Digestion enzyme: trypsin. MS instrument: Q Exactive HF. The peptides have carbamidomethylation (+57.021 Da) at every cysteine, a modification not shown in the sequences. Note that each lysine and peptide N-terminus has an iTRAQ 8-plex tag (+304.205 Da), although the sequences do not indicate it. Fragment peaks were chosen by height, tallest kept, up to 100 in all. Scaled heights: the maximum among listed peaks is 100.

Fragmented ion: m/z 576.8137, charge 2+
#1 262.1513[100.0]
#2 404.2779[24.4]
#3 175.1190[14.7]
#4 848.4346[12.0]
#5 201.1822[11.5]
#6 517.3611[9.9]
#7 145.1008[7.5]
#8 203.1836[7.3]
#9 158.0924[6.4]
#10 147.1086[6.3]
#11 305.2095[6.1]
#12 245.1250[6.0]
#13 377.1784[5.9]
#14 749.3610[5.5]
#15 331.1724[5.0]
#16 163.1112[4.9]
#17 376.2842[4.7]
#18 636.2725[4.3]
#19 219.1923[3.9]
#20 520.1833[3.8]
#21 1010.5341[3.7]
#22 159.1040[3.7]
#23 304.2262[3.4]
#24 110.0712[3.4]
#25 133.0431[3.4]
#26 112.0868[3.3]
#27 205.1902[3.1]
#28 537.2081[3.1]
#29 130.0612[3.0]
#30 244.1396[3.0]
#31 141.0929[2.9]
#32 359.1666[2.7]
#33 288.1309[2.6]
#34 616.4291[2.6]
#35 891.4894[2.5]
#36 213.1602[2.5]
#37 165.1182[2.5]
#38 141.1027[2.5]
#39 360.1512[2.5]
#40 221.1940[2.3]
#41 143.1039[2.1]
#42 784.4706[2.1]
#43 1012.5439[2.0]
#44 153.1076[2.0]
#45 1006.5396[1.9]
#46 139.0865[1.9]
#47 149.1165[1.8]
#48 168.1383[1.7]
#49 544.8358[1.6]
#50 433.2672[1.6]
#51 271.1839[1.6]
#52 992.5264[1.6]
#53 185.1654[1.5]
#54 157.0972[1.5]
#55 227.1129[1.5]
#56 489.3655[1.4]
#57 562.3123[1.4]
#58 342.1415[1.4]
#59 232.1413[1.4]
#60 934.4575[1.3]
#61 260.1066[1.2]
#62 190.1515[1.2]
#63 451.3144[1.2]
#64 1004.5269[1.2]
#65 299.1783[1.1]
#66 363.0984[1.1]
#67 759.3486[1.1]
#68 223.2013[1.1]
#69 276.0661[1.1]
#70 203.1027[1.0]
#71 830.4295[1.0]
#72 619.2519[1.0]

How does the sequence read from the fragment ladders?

With m/z 576.8137 and charge 2+, the precursor has a neutral mass of 1151.613 Da.

Reading from the C-terminal end, the y series starts at water plus a proton (19.018):
y1 175.1190: +156.1012 = R
y2 262.1513: +87.0323 = S
y3 377.1784: +115.0271 = perhaps D
y4 537.2081: +160.0297 = C(+57.02)
y5 636.2725: +99.0644 = V
y6 749.3610: +113.0885 = L/I
Intact peptide (MH+) less the final y ion: 403.26 = V with the terminal +304.21

Reading from the N-terminal end, the b series starts at a proton (1.007):
b1 404.2779: +403.2706 = V with the terminal +304.21
b2 517.3611: +113.0832 = L/I
b3 616.4291: +99.0680 = V
b5 891.4894: +275.0603 = a gap consistent with C(+57.02) + D
From the last b ion up to MH+ less water: 243.12 = a gap consistent with G + W, or R + S

Combined: VLVC[115.0271 Da]SR. These steps give only the mass of each gap. L = Leu or Ile.

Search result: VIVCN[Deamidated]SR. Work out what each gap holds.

N[Deamidated] weighs 115.027, for the gap of 115.0271.
Its calculated mass is 1151.628 Da, and the precursor gives 1151.613.

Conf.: 90%
Marked peaks: 262.1513 [y2], 404.2779 [b1], 175.1190 [y1], 517.3611 [b2], 158.0924 [y1-17], 305.2095 [cleaved tag], 245.1250 [y2-17], 377.1784 [y3], 749.3610 [y6], 376.2842 [a1], 636.2725 [y5], 520.1833 [y4-17], 133.0431 [Imm-C(cam)], 112.0868 [Imm-R-17], 537.2081 [y4], 244.1396 [y2-18], 359.1666 [y3-18], 616.4291 [b3], 891.4894 [b5], 213.1602 [internal-IV], 360.1512 [y3-17], 185.1654 [internal-IV-28], 489.3655 [a2], 260.1066 [y4-18^2], 363.0984 [internal-CN[Deamidated]S], 276.0661 [internal-CN[Deamidated]], 619.2519 [y5-17]